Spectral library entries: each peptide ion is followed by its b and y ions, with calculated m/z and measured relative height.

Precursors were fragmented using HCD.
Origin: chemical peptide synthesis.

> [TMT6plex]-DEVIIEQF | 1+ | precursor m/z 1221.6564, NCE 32
294.145,1.0 [y2]
345.197,16.0 [b1]
474.240,56.0 [b2]
573.308,100.0 [b3]
686.392,97.0 [b4]
799.476,36.0 [b5]
928.519,24.0 [b6]
1056.578,4.0 [b7]

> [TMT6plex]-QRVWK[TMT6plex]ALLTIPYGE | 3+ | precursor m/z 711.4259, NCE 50
148.060,35.0 [y1]
205.082,30.0 [y2]
257.669,6.0 [b2++]
358.229,15.0 [b1]
368.145,13.0 [y3]
465.198,7.0 [y4]
514.330,19.0 [b2]
578.871,67.0 [b5++]
613.398,5.0 [b3]
614.390,100.0 [b6++]
670.932,70.0 [b7++]
727.474,20.0 [b8++]
799.478,11.0 [b4]
1156.735,6.0 [b5]

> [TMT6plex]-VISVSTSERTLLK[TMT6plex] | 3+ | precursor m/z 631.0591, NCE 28
329.239,100.0 [b1]
376.276,86.0 [y1]
430.300,100.0 [y5++]
442.323,24.6 [b2]
489.360,56.2 [y2]
529.355,15.8 [b3]
538.337,7.0 [y7++]
594.843,77.2 [b9++]
602.444,31.6 [y3]
628.423,8.8 [b4]
632.377,49.1 [y9++]
681.911,12.3 [y10++]
701.909,10.5 [b11++]
703.492,42.1 [y4]
715.455,10.5 [b5]
725.427,54.4 [y11++]
758.451,29.8 [b12++]
781.969,100.0 [y12++]
816.503,10.5 [b6]
1032.578,15.8 [b8]

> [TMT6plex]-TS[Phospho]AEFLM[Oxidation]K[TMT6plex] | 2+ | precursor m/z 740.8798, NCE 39
331.218,59.0 [b1]
376.276,100.0 [y1]
498.216,14.0 [b2]
523.311,10.0 [y2]
569.253,8.0 [b3]
636.395,10.0 [y3]
698.296,22.0 [b4]
783.464,6.0 [y4]
845.364,16.0 [b5]
958.448,7.0 [b6]
983.543,3.0 [y6]

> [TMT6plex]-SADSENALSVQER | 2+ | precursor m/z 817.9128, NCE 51
175.119,69.0 [y1]
304.162,10.0 [y2]
317.202,42.0 [b1]
388.239,20.0 [b2]
432.220,5.0 [y3]
503.266,100.0 [b3]
531.289,4.0 [y4]
590.298,40.0 [b4]
618.321,5.0 [y5]
719.341,60.0 [b5]
731.405,1.0 [y6]
802.442,2.0 [y7]
833.384,49.0 [b6]
904.421,13.0 [b7]
916.485,2.0 [y8]
1017.505,1.0 [b8]
1132.559,2.0 [y10]

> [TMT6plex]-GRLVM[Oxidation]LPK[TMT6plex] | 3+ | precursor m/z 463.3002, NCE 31
222.150,8.0 [b2++]
237.168,25.0 [y2++]
278.692,3.0 [b3++]
293.710,2.0 [y3++]
328.226,3.0 [b4++]
367.228,1.0 [y4++]
376.276,14.0 [y1]
401.744,12.0 [b5++]
458.286,31.0 [b6++]
473.328,100.0 [y2]
586.413,14.0 [y3]
655.445,1.0 [b4]
733.448,4.0 [y4]
802.481,1.0 [b5]
915.565,2.0 [b6]

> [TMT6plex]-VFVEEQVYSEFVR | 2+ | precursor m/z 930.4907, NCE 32
175.119,42.0 [y1]
274.187,5.0 [y2]
329.239,100.0 [b1]
421.256,26.0 [y3]
476.307,61.0 [b2]
550.298,5.0 [y4]
575.375,41.0 [b3]
637.330,12.0 [y5]
704.418,37.0 [b4]
800.394,20.0 [y6]
833.461,29.0 [b5]
899.462,15.0 [y7]
961.519,46.0 [b6]
1027.521,29.0 [y8]
1060.588,37.0 [b7]
1156.563,33.0 [y9]
1223.651,16.0 [b8]
1285.606,45.0 [y10]
1310.683,6.0 [b9]
1384.674,38.0 [y11]
1439.726,12.0 [b10]
1531.743,89.0 [y12]
1586.794,5.0 [b11]
1685.862,8.0 [b12]

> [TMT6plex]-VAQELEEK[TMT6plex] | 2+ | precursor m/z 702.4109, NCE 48
329.239,100.0 [b1]
376.276,34.0 [y1]
400.276,56.0 [b2]
505.318,16.0 [y2]
528.334,34.0 [b3]
634.361,8.0 [y3]
657.377,26.0 [b4]
747.445,6.0 [y4]
770.461,6.0 [b5]
876.488,2.0 [y5]
899.504,3.0 [b6]
1075.583,2.0 [y7]

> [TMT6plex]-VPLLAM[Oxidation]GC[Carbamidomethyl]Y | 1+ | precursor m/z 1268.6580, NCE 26
329.239,35.0 [b1]
426.291,2.0 [b2]
539.375,17.0 [b3]
546.169,4.0 [y4]
617.206,5.0 [y5]
652.460,36.0 [b4]
723.497,32.0 [b5]
730.290,4.0 [y6]
870.532,16.0 [b6]
927.553,6.0 [b7]
940.427,100.0 [y8]
1087.584,13.0 [b8]

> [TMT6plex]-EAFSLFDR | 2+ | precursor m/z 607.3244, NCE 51
175.119,100.0 [y1]
290.146,7.0 [y2]
359.213,62.0 [b1]
430.250,66.0 [b2]
437.214,5.0 [y3]
577.318,49.0 [b3]
664.350,29.0 [b4]
777.434,1.0 [b5]
784.399,1.0 [y6]
855.436,3.0 [y7]

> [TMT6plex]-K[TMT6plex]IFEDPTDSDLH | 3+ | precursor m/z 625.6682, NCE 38
156.077,94.0 [y1]
269.161,15.0 [y2]
294.218,7.0 [b1++]
350.760,7.0 [b2++]
384.188,1.0 [y3]
424.294,7.0 [b3++]
471.220,3.0 [y4]
488.815,12.0 [b4++]
546.329,100.0 [b5++]
587.428,6.0 [b1]
594.855,4.0 [b6++]
645.379,4.0 [b7++]
700.512,2.0 [b2]
702.892,15.0 [b8++]
746.408,3.0 [b9++]
784.347,3.0 [y7]
803.922,18.0 [b10++]
847.581,1.0 [b3]
976.623,2.0 [b4]
1091.650,7.0 [b5]

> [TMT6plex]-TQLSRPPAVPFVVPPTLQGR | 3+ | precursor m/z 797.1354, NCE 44
175.119,48.0 [y1]
232.140,10.0 [y2]
331.218,29.0 [b1]
360.199,11.0 [y3]
408.250,4.0 [b5++]
459.276,48.0 [b2]
473.283,13.0 [y4]
540.822,17.0 [b8++]
572.361,40.0 [b3]
574.331,13.0 [y5]
590.356,29.0 [b9++]
638.882,19.0 [b10++]
659.393,23.0 [b4]
671.383,32.0 [y6]
712.417,38.0 [b11++]
761.951,17.0 [b12++]
768.436,100.0 [y7]
811.485,8.0 [b13++]
815.494,12.0 [b5]
867.505,19.0 [y8]
966.573,13.0 [y9]
1080.636,9.0 [b8]
1113.641,7.0 [y10]
1179.705,11.0 [b9]
1210.694,34.0 [y11]
1574.905,9.0 [y15]